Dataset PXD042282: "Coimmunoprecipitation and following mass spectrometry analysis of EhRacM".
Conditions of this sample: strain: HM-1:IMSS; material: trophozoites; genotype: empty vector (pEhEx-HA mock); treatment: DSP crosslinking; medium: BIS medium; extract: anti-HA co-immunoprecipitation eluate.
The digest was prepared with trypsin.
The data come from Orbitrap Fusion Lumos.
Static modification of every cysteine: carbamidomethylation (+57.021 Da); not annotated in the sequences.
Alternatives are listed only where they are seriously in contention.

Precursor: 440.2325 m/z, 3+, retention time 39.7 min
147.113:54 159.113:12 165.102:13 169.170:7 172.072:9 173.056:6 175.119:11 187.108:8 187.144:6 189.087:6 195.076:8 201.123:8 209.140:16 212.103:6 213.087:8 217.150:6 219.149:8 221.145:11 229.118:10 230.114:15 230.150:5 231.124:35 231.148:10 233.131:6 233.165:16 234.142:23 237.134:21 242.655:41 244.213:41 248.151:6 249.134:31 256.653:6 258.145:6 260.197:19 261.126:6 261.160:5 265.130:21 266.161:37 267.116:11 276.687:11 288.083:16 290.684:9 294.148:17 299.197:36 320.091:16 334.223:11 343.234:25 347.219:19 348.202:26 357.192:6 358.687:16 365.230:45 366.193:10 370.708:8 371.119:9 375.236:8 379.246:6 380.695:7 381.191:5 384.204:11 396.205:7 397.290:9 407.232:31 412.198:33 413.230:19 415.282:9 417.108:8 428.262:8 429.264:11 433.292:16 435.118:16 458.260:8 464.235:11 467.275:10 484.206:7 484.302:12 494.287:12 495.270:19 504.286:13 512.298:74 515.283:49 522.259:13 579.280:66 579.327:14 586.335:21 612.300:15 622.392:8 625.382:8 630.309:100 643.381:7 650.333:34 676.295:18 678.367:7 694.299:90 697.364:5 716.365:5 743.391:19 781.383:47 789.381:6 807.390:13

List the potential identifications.
KHVFLDGDM[Oxidation]LK - 0.99

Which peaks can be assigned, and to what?
147.113 [y(1)], 248.151 [b(2)-H2O], 249.134 [b(2)-NH3], 256.653 [b(4)++], 260.197 [y(2)], 266.161 [b(2)], 288.083 [int. DGD], 320.091 [int. GDM[Oxidation]], 343.234 [y(3)-CH4SO], 347.219 [b(3)-H2O], 348.202 [b(3)-NH3], 365.230 [b(3)], 370.708 [b(6)++], 384.204 [int. HVF], 407.232 [y(3)], 435.118 [int. DGDM[Oxidation]], 458.260 [y(4)-CH4SO], 484.302 [a(4)], 494.287 [b(4)-H2O], 495.270 [b(4)-NH3], 512.298 [b(4)], 515.283 [y(5)-CH4SO], 522.259 [y(4)], 579.280 [y(5)], 625.382 [b(5)], 630.309 [y(6)-CH4SO], 676.295 [y(6)-H2O], 743.391 [y(7)-CH4SO], 789.381 [y(7)-H2O], 807.390 [y(7)]

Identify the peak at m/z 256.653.
m/z 256.653 = b(4)++; the first 4 residues (KHVF), charge 2+.

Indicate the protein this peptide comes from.
Cleavage and polyadenylation specificity factor subunit, putative (EHI_106110, C4M386), residues 1099 to 1109.

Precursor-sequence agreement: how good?
The m/z calculates to 440.2323, so the error is +0.4 ppm.

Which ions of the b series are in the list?
b2, b3, b4, b5 and b6.